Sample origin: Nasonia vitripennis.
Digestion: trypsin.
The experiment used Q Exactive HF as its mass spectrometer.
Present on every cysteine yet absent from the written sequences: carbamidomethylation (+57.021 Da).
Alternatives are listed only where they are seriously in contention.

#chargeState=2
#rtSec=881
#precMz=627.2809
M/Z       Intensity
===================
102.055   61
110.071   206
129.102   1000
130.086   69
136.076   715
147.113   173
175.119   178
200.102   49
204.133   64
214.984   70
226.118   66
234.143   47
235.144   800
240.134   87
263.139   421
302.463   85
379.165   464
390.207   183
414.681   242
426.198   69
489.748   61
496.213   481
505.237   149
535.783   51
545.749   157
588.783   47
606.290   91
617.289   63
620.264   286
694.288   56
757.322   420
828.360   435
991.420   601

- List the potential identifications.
  1. YVYAHDDTNR (99%)

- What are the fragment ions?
  110.071 (imm(H)), 136.076 (imm(Y)), 175.119 (y1), 235.144 (a2), 263.139 (b2), 379.165 (y6++), 390.207 (y3), 414.681 (y7++), 426.198 (b3), 496.213 (y8++), 505.237 (y4), 545.749 (y9++), 620.264 (y5), 757.322 (y6), 828.360 (y7), 991.420 (y8)

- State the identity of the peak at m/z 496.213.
  Peak m/z 496.213 -> y8++: the last 8 residues (YAHDDTNR), charge 2+.

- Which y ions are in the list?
  y1, y3, y4, y5, y6, y7, y8 and y9.